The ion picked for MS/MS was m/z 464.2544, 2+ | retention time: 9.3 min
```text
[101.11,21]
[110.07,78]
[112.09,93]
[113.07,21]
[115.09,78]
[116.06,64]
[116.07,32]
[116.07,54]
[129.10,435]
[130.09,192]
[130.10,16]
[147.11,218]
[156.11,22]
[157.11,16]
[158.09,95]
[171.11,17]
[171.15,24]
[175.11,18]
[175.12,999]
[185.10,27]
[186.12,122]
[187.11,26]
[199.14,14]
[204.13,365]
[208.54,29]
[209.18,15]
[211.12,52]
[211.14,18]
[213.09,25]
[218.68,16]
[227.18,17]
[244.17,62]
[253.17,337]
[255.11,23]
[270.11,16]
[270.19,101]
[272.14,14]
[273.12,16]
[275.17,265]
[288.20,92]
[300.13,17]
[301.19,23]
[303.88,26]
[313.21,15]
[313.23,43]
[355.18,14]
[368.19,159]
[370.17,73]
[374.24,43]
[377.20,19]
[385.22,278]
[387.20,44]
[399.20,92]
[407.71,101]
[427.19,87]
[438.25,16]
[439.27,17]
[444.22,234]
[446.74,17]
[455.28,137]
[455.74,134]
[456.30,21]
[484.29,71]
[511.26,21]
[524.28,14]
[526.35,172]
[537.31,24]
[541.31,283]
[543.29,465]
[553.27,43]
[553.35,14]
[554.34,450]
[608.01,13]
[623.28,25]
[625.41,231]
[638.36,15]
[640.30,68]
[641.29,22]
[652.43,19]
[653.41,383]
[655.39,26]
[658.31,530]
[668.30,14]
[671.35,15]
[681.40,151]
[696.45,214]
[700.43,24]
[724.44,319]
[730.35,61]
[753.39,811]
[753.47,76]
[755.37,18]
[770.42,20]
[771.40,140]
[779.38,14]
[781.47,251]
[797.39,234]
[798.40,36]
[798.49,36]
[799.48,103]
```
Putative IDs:
1. IRDVGPDR, 0.99
Formula: C38H66N14O13
Theoretical neutral mass: 926.4934 Da
Bond coverage: 7 of 7
Protein match: ATP synthase subunit s, mitochondrial (DMAC2L, Q99766)
Location: 42-49
Neutral mass: 926.494 Da
Order not shown by the fragments: none
Peak annotations:
112.09 → R-NH3 immonium
157.11 → y1-H2O
158.09 → y1-NH3
175.12 → y1
213.09 → int PD
253.17 → b2-NH3
270.11 → int GPD
270.19 → b2
272.14 → y2-H2O
273.12 → y2-NH3
368.19 → b3-NH3
370.17 → y3-NH3
377.20 → b7 2+
385.22 → b3
387.20 → y3
399.20 → y7-NH3 2+
407.71 → y7 2+
427.19 → y4-NH3
444.22 → y4
455.74 → p-NH3 2+
456.30 → a4
484.29 → b4
524.28 → b5-NH3
541.31 → b5
543.29 → y5
638.36 → b6
640.30 → y6-H2O
641.29 → y6-NH3
658.31 → y6
753.39 → b7
797.39 → y7-NH3
Probable second peptide in the scan: ARVQVVAGK, 2+, precursor 464.29. Ions: y1 147.11, y2 204.13, y3 275.17, y4 374.24, b4 455.28, b5 554.34, b6 653.41, y7 700.43, b7 724.44, b8 781.47

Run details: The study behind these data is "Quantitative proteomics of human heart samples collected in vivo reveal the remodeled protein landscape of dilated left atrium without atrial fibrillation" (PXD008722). The biological source of the sample is Homo sapiens. Recorded for this sample: material: right atrium biopsy; clinical group: mitral valve regurgitation; fraction: 1. Protein digestion was performed with trypsin. The mass spectrometer used was Q Exactive, with HCD as the fragmentation method.